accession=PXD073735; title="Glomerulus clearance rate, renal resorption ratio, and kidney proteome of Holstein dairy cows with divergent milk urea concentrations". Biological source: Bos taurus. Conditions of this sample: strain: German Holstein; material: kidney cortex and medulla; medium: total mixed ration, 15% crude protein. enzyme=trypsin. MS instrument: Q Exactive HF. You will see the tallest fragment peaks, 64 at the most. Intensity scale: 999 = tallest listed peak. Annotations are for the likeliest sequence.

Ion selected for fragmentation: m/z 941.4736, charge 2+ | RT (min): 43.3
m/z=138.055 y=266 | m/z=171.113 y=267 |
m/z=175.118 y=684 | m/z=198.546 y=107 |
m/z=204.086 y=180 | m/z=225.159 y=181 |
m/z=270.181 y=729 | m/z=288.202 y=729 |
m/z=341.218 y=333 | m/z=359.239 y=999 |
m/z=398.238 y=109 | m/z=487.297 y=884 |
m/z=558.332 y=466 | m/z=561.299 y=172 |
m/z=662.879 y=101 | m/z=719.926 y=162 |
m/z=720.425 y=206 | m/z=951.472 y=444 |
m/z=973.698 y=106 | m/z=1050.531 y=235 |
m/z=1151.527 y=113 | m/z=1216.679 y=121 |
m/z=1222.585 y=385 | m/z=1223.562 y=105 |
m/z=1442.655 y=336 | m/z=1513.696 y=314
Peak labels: 175.12 y1 +R | 288.20 y2 +L | 359.24 y3 +A | 487.30 y4 +Q | 558.33 y5 +A | 951.47 y9 | 1050.53 y10 +V | 1222.59 y12 +GD | 1442.66 y14 +GY | 1513.70 y15 +A | 171.11 b2 +VA | 270.18 b3 +V | 341.22 internal AVVA
What it could be: {"VAVVAGYGDVGKGC(triox)AQALR": "strong, 85%", "something else": "very weak, 15%"}
Elemental formula: C79H132N24O27S | Calculated monoisotopic mass: 1880.9414 Da | Share of listed intensity explained: 78% | Bond coverage: 12 of 18 | Neutral mass: 1880.933 Da | Residues whose order the peaks leave open: V1-A2, G6-Y7, G8-D9, G11-C14